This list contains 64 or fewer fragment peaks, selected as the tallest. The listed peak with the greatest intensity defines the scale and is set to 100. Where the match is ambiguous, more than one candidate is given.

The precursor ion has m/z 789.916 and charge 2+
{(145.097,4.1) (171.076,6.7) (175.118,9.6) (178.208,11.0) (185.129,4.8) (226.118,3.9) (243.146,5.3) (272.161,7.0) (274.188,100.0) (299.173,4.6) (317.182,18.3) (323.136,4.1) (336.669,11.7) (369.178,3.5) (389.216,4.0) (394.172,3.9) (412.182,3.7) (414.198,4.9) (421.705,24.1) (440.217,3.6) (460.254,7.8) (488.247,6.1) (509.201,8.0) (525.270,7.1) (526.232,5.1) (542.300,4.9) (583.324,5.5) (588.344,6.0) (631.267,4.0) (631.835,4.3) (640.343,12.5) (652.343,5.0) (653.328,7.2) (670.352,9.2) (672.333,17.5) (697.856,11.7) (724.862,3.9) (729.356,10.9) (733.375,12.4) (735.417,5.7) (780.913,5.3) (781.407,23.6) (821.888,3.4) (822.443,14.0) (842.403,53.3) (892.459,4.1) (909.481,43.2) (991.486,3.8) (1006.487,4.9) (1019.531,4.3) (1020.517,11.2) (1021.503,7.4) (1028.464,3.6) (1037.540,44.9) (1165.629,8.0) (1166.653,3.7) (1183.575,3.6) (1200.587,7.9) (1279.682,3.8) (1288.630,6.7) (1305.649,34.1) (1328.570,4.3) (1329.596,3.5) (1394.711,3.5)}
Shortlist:
#1 IADNKQSSFKADVR | 99%
Modifications: none | Calculated monoisotopic mass: 1577.8162 Da | Matched intensity: 64% | Bond coverage: 13 of 13 | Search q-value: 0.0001 | Neutral mass: 1577.817 Da
Peaks accounted for:
{(145.097,4.1)(unassigned) (171.076,6.7)(unassigned) (175.118,9.6)(y1+) (178.208,11.0)(unassigned) (185.129,4.8)(b2+) (226.118,3.9)(unassigned) (243.146,5.3)(internal NK) (272.161,7.0)(a3+) (274.188,100.0)(y2+) (299.173,4.6)(unassigned) (317.182,18.3)(unassigned) (323.136,4.1)(unassigned) (336.669,11.7)(unassigned) (369.178,3.5)(unassigned) (389.216,4.0)(y3+) (394.172,3.9)(unassigned) (412.182,3.7)(unassigned) (414.198,4.9)(b4+) (421.705,24.1)(unassigned) (440.217,3.6)(unassigned) (460.254,7.8)(y4+) (488.247,6.1)(unassigned) (509.201,8.0)(unassigned) (525.270,7.1)(b5-NH3+) (526.232,5.1)(unassigned) (542.300,4.9)(b5+) (583.324,5.5)(y10++) (588.344,6.0)(y5+) (631.267,4.0)(unassigned) (631.835,4.3)(y11-NH3++) (640.343,12.5)(y11++) (652.343,5.0)(b6-H2O+) (653.328,7.2)(b12++) (670.352,9.2)(b6+) (672.333,17.5)(unassigned) (697.856,11.7)(y12++) (724.862,3.9)(y13-NH3++) (729.356,10.9)(unassigned) (733.375,12.4)(y13++) (735.417,5.7)(y6+) (780.913,5.3)(parent-H2O++) (781.407,23.6)(parent-NH3++) (821.888,3.4)(unassigned) (822.443,14.0)(y7+) (842.403,53.3)(unassigned) (892.459,4.1)(y8-NH3+) (909.481,43.2)(y8+) (991.486,3.8)(b9+) (1006.487,4.9)(unassigned) (1019.531,4.3)(y9-H2O+) (1020.517,11.2)(y9-NH3+) (1021.503,7.4)(unassigned) (1028.464,3.6)(unassigned) (1037.540,44.9)(y9+) (1165.629,8.0)(y10+) (1166.653,3.7)(unassigned) (1183.575,3.6)(unassigned) (1200.587,7.9)(unassigned) (1279.682,3.8)(y11+) (1288.630,6.7)(b12-NH3+) (1305.649,34.1)(b12+) (1328.570,4.3)(unassigned) (1329.596,3.5)(unassigned) (1394.711,3.5)(y12+)}

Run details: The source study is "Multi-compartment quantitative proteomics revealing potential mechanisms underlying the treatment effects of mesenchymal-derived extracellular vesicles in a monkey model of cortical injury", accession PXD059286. The sample material stems from Macaca mulatta. Cleavage enzyme: trypsin. Fragmentation was carried out by HCD, with Orbitrap Fusion Lumos as the instrument.